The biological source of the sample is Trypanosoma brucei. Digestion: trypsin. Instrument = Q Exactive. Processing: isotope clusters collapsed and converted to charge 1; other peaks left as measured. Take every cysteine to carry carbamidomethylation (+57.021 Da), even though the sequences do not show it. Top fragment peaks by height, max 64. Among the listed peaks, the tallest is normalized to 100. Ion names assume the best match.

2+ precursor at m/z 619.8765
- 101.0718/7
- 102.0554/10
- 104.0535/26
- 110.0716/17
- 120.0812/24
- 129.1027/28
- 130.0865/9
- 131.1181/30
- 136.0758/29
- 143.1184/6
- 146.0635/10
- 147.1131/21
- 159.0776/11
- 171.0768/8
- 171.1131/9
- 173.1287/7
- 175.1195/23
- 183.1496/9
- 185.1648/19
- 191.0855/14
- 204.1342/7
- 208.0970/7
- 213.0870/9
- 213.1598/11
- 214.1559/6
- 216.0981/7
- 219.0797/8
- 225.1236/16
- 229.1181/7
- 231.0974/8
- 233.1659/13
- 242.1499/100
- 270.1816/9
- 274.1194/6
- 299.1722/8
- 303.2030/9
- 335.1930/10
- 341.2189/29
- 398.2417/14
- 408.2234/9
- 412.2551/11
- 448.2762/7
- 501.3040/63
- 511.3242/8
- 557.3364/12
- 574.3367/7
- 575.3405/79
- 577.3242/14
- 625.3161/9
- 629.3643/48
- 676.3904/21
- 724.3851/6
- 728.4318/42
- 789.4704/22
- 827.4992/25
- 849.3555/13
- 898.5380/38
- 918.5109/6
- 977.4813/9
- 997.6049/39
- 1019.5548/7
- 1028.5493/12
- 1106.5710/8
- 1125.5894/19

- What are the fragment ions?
  Imm-Q at 101.0718 | y1-H2O at 129.1027 | y1-NH3 at 130.0865 | int(VA-CO) at 143.1184 | y1 at 147.1131 | int(VA) at 171.1131 | y2 at 204.1342 | a2 at 214.1559 | b2-NH3 at 225.1236 | b2 at 242.1499 | int(VAV) at 270.1816 | int(QVA) at 299.1722 | y3 at 303.2030 | b3 at 341.2189 | int(QVAV) at 398.2417 | b4 at 412.2551 | y5 at 501.3040 | b5 at 511.3242 | y7 at 629.3643 | y8 at 728.4318 | y9 at 827.4992 | y10 at 898.5380 | y11 at 997.6049

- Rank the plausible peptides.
  LQVAVVGAPTVGK
Reliability: 0.99
Competing matches: none in contention

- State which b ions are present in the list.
  b2, b3, b4 and b5.

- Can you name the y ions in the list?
  y1, y2, y3, y5, y7, y8, y9, y10 and y11.